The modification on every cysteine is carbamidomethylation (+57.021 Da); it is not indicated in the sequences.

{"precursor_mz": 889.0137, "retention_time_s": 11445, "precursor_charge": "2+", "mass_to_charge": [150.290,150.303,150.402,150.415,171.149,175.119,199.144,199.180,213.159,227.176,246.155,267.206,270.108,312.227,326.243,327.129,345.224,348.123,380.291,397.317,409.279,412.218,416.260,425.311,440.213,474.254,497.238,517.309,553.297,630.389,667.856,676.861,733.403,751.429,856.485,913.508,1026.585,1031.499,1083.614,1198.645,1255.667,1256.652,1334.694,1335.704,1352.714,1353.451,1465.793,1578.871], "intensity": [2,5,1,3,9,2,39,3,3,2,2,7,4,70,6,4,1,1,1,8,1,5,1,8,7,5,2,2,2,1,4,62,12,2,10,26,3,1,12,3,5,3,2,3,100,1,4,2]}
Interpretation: VVLLPGDGIGPEITAVAR
Reliability: very strong, 99%
Next best: none close
PTMs: none
Molecular formula: C80H137N21O24
Calculated monoisotopic mass: 1776.0145 Da
Mass error: -0.9 ppm
Matched intensity: 92%
Backbone bonds with an ion: 15 of 17
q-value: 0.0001
Interpreted peaks: 171.149 -> a(2); 175.119 -> y(1); 199.144 -> b(2); 199.180 -> internal-LL-CO; 213.159 -> internal-VL; 227.176 -> internal-LL; 246.155 -> y(2); 270.108 -> internal-PGD; 312.227 -> b(3); 326.243 -> internal-VLL; 327.129 -> internal-PGDG; 345.224 -> y(3); 397.317 -> a(4); 416.260 -> y(4); 425.311 -> b(4); 440.213 -> internal-PGDGI; 497.238 -> internal-PGDGIG; 517.309 -> y(5); 630.389 -> y(6); 667.856 -> y(14)-H2O^2; 676.861 -> y(14)^2; 733.403 -> y(15)^2; 751.429 -> b(8); 856.485 -> y(8); 913.508 -> y(9); 1026.585 -> y(10); 1083.614 -> y(11); 1198.645 -> y(12); 1255.667 -> y(13); 1334.694 -> y(14)-H2O; 1335.704 -> y(14)-H2O iso1; 1352.714 -> y(14); 1465.793 -> y(15); 1578.871 -> y(16)

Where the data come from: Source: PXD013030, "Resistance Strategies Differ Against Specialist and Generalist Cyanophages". Experimental condition: organism: Synechococcus; treatment: uninfected. The peptides come from proteins digested with trypsin. Instrument = Q Exactive; fragmentation = HCD.